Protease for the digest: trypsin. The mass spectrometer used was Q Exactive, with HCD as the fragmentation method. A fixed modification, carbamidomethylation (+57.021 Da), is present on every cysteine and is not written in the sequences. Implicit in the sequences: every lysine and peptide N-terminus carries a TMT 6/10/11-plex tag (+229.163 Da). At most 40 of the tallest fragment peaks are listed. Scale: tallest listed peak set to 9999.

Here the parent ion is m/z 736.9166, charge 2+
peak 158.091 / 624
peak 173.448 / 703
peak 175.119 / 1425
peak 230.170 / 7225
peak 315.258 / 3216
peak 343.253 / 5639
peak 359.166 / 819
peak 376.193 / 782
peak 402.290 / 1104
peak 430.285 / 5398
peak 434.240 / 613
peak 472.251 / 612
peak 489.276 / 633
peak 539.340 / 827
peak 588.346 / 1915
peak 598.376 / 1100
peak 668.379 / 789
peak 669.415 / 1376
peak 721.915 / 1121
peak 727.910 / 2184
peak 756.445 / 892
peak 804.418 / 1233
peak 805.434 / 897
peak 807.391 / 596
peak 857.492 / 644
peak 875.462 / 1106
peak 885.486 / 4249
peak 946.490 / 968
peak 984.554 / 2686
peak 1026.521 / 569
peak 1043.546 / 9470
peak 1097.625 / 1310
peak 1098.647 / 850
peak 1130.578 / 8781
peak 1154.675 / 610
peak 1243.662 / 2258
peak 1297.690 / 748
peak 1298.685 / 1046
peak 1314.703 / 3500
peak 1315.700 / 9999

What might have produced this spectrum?
LSPAASEVLGSGR (near certain, 99%)

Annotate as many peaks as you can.
| m/z | ion |
|---|---|
| 158.091 | y1-NH3 |
| 175.119 | y1 |
| 230.170 | whole tag |
| 315.258 | a1 |
| 343.253 | b1 |
| 359.166 | y4-NH3 |
| 376.193 | y4 |
| 402.290 | a2 |
| 430.285 | b2 |
| 472.251 | y5-NH3 |
| 489.276 | y5 |
| 588.346 | y6 |
| 598.376 | b4 |
| 669.415 | b5 |
| 727.910 | p-H2O 2+ |
| 756.445 | b6 |
| 804.418 | y8 |
| 857.492 | a7 |
| 875.462 | y9 |
| 885.486 | b7 |
| 946.490 | y10 |
| 984.554 | b8 |
| 1026.521 | y11-NH3 |
| 1043.546 | y11 |
| 1130.578 | y12 |